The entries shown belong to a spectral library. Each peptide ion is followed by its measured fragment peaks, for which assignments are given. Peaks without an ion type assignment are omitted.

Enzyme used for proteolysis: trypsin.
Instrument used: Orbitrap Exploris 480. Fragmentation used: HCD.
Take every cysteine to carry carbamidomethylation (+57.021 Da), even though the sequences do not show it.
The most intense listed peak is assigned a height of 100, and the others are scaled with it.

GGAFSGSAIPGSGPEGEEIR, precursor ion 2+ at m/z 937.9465
1542.737|3 "y16"
1455.712|3 "y15"
1398.683|3 "y14"
1311.650|4 "y13"
1240.616|9 "y12"
1127.531|100 "y11"
1109.521|2 "y11-18"
1030.472|2 "y10"
973.460|1 "y9"
886.427|3 "y8"
829.398|2 "y7"
748.362|8 "b9"
730.351|11 "b9-18"
720.366|4 "a9"
635.277|10 "b8"
617.266|9 "b8-18"
607.278|2 "a8"
603.309|2 "y5"
546.226|2 "b7-18"
420.186|2 "b5"
303.130|1 "int. SGSA"
288.202|1 "y2"
186.087|2 "b3"
175.119|2 "y1"
120.081|4 "imm. F"
How sure: high, 99%

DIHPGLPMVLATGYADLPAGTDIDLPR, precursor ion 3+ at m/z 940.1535
1764.905|7 "b17"
1651.841|9 "b16"
1536.797|4 "b15"
1353.690|8 "y13"
1302.686|7 "b13"
1284.655|3 "b13-18"
1282.663|12 "y12"
1245.665|7 "b12"
1227.641|3 "b12-18"
1167.633|6 "y11"
1144.617|14 "b11"
1073.591|12 "b10"
1054.551|100 "y10"
1036.536|5 "y10-18"
960.491|16 "b9"
957.503|10 "y9"
886.464|15 "y8"
861.428|5 "b8"
829.435|3 "y7"
728.405|4 "y6"
642.837|3 "b13-18^2"
633.336|8 "b6"
613.370|5 "y5"
527.779|13 "y10^2"
500.284|3 "y4"
407.157|3 "int. GYAD"
385.256|8 "y3"
366.176|4 "b3"
350.132|3 "int. YAD"
272.171|12 "y2"
268.166|5 "int. PGL"
221.092|3 "int. GY"
201.124|3 "a2"
193.097|3 "int. GY-28"
169.097|5 "int. PA"
141.102|3 "int. PA-28"
136.076|19 "imm. Y"
104.052|4 "imm. M"
How sure: high, 99%

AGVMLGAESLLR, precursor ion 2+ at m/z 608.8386
989.545|25 "y9"
858.504|53 "y8"
745.421|100 "y7"
688.402|13 "y6"
617.361|7 "y5"
359.172|13 "b4"
288.120|11 "int. AES"
270.107|6 "int. AES-18"
242.150|6 "int. LGA"
228.134|39 "b3"
200.140|11 "a3"
175.119|33 "y1"
104.053|15 "imm. M"
102.055|14 "imm. E"
101.071|15 "a2"
How sure: high, 99%

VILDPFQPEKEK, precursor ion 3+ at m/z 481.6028
1002.522|24 "y8"
741.376|13 "y6-17"
630.344|62 "y5"
615.822|17 "y10^2"
559.274|12 "y9^2"
501.766|71 "y8^2"
373.185|14 "y9^3"
355.199|13 "int. PEK"
213.160|34 "b2"
185.165|100 "a2"
147.113|23 "y1"
129.102|26 "y1-18"
120.081|38 "imm. F"
101.071|15 "imm. Q"
How sure: high, 99%

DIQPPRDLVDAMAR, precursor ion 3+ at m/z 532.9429
690.358|6 "b6-17"
684.857|30 "y12^2"
662.325|5 "y6"
620.826|80 "y11^2"
563.259|16 "y5"
448.233|19 "y4"
357.176|5 "b3"
328.185|5 "int. DLV"
229.117|22 "b2"
201.123|100 "a2"
175.119|14 "y1"
104.053|9 "imm. M"
101.071|31 "imm. Q"
How sure: high, 99%